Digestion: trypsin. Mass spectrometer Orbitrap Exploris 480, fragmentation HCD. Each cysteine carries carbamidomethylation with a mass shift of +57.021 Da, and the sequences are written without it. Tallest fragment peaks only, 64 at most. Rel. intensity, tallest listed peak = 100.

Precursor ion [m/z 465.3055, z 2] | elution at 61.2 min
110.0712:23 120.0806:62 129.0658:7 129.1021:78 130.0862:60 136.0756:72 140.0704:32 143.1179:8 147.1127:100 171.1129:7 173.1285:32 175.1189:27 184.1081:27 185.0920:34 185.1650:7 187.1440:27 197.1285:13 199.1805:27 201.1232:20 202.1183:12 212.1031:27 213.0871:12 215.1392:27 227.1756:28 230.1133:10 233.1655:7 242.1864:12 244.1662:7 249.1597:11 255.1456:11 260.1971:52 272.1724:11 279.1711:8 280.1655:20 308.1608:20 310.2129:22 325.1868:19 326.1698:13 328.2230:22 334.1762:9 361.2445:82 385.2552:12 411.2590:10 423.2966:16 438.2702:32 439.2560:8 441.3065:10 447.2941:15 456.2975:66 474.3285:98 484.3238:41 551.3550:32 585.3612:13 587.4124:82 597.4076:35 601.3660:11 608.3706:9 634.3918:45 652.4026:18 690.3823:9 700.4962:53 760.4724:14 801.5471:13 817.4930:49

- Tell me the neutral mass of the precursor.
  928.596 Da, i.e. (m/z − 1.00728) × 2.

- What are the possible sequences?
  QTLLLTLK
Match confidence: 0.99

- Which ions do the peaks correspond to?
    129.1021 y1-18
  130.0862 y1-17
  147.1127 y1
  187.1440 internal TL-28
  197.1285 internal TL-18
  199.1805 internal LL-28
  202.1183 a2
  212.1031 b2-18
  213.0871 b2-17
  215.1392 internal TL
  227.1756 internal LL
  230.1133 b2
  242.1864 y2-18
  260.1971 y2
  310.2129 internal TLL-18
  325.1868 b3-18
  326.1698 b3-17
  328.2230 internal TLL
  361.2445 y3
  438.2702 b4-18
  439.2560 b4-17
  441.3065 internal TLLL
  456.2975 prec-18^2
  474.3285 y4
  551.3550 b5-18
  587.4124 y5
  652.4026 b6-18
  700.4962 y6
  801.5471 y7
Probably co-isolated: IGYLVIPR/2 at m/z 465.79, with b2 171.1129, y1 175.1189, y2 272.1724, b3 334.1762, y3 385.2552, y4 484.3238, y5 597.4076, y6 760.4724, y7 817.4930